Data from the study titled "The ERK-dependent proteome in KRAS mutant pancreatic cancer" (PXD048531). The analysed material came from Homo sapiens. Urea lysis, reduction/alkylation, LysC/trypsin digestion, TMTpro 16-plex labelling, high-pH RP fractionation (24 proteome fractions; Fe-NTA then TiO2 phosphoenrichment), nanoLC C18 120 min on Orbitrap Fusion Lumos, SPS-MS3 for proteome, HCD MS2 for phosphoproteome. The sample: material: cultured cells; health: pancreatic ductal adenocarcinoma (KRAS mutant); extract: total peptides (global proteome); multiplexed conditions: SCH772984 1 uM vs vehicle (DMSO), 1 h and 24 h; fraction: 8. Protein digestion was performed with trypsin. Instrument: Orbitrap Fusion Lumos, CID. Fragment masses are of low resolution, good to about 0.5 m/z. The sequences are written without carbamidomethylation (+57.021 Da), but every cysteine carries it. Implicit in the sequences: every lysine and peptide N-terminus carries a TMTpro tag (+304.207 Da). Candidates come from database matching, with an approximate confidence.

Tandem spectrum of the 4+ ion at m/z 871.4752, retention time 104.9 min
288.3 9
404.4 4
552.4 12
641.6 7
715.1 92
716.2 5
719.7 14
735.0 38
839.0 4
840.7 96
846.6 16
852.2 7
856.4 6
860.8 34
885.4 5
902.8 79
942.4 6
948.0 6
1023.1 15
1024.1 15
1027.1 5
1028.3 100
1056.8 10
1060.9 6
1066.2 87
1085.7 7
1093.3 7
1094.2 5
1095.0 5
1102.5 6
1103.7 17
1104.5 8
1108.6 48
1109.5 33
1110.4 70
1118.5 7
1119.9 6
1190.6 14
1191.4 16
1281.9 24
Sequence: VLTLSERPLDFLDLERPPTTPQNEEIR
Confidence: highly likely
Monoisotopic mass: 3481.8741 Da
Mass error: -0.7 ppm
Observed mass: 3481.872 Da
Order taken from the database: L2-E6, P8-D10, F11-D13, L14-E15, P17-T20, P21-E24, I26-R27
Fragment annotation: y2+ 288.3, b1+ 404.4, b7++ 552.4, y11++ 641.6, b10++ 715.1, y12++ 719.7, b16+++ 735.0, y14++ 840.7, y21+++ 846.6, y7+ 885.4, b13++ 902.8, b24+++ 1023.1, y17++ 1028.3, b25+++ 1066.2, b7+ 1103.7, y20++ or b18-NH3++ 1190.6, y11+ 1281.9